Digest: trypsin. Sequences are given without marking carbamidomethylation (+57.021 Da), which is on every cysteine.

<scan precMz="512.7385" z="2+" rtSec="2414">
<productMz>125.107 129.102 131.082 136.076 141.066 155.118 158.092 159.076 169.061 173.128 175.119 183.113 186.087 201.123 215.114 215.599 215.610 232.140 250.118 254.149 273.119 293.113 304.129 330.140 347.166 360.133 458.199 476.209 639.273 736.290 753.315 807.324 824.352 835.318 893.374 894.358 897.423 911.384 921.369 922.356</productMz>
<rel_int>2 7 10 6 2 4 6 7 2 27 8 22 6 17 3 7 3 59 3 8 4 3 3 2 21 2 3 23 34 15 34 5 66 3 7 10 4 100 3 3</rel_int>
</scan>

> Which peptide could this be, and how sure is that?
- ISANYEDGR (high)

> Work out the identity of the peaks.
131.082: int. SA-CO, 136.076: imm(Y), 141.066: int. SA-H2O, 158.092: y1-NH3, 159.076: int. SA, 173.128: a2, 175.119: y1, 183.113: b2-H2O, 186.087: int. AN, 201.123: b2, 215.114: y2-NH3, 232.140: y2, 254.149: b3-H2O, 273.119: int. SAN, 293.113: int. YE, 330.140: y3-NH3, 347.166: y3, 458.199: y4-H2O, 476.209: y4, 639.273: y5, 736.290: y6-NH3, 753.315: y6, 807.324: y7-NH3, 824.352: y7, 893.374: y8-H2O, 894.358: y8-NH3, 911.384: y8

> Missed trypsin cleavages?
No missed sites.